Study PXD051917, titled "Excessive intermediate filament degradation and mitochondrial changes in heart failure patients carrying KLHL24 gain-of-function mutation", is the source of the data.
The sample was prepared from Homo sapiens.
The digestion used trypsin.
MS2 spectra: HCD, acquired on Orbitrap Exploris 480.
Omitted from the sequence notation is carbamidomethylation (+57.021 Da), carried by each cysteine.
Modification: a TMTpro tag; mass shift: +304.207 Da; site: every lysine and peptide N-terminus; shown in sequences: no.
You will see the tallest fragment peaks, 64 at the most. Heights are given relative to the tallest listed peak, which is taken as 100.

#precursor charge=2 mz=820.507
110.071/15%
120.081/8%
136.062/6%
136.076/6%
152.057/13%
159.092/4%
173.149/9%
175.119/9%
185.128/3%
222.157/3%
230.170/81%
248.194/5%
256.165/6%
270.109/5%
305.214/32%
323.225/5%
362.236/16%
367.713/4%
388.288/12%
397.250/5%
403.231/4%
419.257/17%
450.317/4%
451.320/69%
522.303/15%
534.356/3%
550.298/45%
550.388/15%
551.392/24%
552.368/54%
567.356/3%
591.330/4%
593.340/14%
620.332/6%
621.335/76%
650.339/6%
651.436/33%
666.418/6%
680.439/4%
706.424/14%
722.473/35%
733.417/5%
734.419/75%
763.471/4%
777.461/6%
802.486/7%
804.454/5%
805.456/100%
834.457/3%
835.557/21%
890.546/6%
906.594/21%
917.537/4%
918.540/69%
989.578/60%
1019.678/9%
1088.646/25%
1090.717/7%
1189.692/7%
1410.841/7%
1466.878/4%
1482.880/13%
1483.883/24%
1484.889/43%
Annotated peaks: 451.320 y1, 552.368 y2, 651.436 y3, 722.473 y4, 835.557 y5, 906.594 y6, 1019.678 y7, 1090.717 y8, 362.236 b1, 419.257 b2, 550.298 b3, 621.335 b4, 734.419 b5, 805.456 b6, 918.540 b7, 989.578 b8, 1088.646 b9, 1189.692 b10, 534.356 y2-H2O, 522.303 a3, 593.340 a4, 706.424 a5, 777.461 a6, 890.546 a7, 185.128 internal AL, 256.165 internal ALA, 305.214 tag ion
Candidate: GGMALALAVTK
Posterior probability: 99%
PTMs: only the fixed ones
Calculated mass: 1638.9988 Da
Matched intensity: 69%
Backbone bonds with an ion: 10 of 10
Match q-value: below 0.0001
Protein match: RNA-binding protein RO60 (RO60, P10155)
Residues: 160-170
Observed mass: 1638.999 Da
Stretches of unproven order: none